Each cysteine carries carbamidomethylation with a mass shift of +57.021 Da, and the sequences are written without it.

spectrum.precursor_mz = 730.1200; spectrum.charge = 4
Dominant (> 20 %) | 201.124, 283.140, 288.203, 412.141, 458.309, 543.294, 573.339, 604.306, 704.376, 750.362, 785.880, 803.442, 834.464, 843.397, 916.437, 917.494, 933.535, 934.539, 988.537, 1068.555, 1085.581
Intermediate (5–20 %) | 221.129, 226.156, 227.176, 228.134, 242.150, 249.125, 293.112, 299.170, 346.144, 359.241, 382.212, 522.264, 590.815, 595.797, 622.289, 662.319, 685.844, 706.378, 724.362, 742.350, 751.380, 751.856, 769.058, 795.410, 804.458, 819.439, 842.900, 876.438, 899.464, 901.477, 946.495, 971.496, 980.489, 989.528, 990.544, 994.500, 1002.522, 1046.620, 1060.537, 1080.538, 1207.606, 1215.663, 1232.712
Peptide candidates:
#1 HNCPKPVLNFYEANFPANVMDVIAR as its M+1 isotope: 90%
Modified residues: only the fixed ones; Formula: C131H198N36O36S2; Calculated monoisotopic mass: 2915.4211 Da; Intensity explained: 64%; Protein's organism: Homo sapiens; Neutral mass: 2916.451 Da (M+1 peak); Order not shown by the fragments: H1-C3, P4-L8, P16-A17, I23-R25
Peak annotations: 704.376 -> y6, 1085.581 -> y10, 917.494 -> y8, 573.339 -> y5, 750.362 -> b12++, 283.140 -> PAN internal, 458.309 -> y4, 803.442 -> y7, 1068.555 -> y10-NH3, 604.306 -> b10++, 843.397 -> b14++ isotope, 785.880 -> b13++, 916.437 -> b15++, 412.141 -> b3, 543.294 -> y10++, 226.156 -> PK internal, 842.900 -> b14++, 228.134 -> LN internal, 1207.606 -> b10, 1060.537 -> b9, 293.112 -> YE internal, 522.264 -> b9-NH3++, 685.844 -> b11++, 359.241 -> y3, 946.495 -> b8, 595.797 -> b10-NH3++, 971.496 -> y9-NH3, 382.212 -> PANV internal, 346.144 -> VMD internal

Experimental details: Sample species: Homo sapiens. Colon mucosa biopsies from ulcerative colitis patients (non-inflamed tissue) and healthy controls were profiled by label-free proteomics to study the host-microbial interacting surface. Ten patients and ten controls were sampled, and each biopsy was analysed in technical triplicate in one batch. Sample conditions: material: colon mucosa biopsy (sigmoid); clinical group: ulcerative colitis (non-inflamed tissue); method: nanoLC C18, Q Exactive Plus, positive DDA, label-free. Ion dissociation was performed by HCD.